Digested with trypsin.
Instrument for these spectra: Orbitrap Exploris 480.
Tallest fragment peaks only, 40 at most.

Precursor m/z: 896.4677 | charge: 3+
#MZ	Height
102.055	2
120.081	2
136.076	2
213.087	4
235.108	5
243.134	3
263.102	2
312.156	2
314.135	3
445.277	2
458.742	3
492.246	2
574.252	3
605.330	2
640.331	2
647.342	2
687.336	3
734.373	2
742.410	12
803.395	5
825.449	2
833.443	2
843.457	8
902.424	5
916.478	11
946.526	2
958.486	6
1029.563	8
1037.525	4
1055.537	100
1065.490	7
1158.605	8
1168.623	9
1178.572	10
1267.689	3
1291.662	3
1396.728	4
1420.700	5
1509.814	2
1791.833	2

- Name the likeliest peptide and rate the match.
  DFPDVLSGAYIIEVIPDTPAEAGGLK
How sure: 0.99

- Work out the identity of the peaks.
  y5 (445.28), y8 (742.41), y9 (843.46), y10 (958.49), y11 (1055.54), y12 (1168.62), y13 (1267.69), y14 (1396.73), y15 (1509.81), b2 (263.10), b5 (574.25), b6 (687.34), b9 (902.42), b10 (1065.49), b11 (1178.57), b12 (1291.66), b13 (1420.70), y9-H2O (825.45), y11-H2O (1037.53), a2 (235.11), PD internal (213.09), IE internal (243.13), PDV internal (312.16), PDT internal (314.14), E immonium (102.06), F immonium (120.08), Y immonium (136.08)

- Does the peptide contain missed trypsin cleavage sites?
  Zero missed sites.

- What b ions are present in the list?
  b2, b5, b6, b9, b10, b11, b12 and b13.

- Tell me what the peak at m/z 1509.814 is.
  The m/z 1509.814 peak is y15, meaning the last 15 residues (IEVIPDTPAEAGGLK), charge 1+.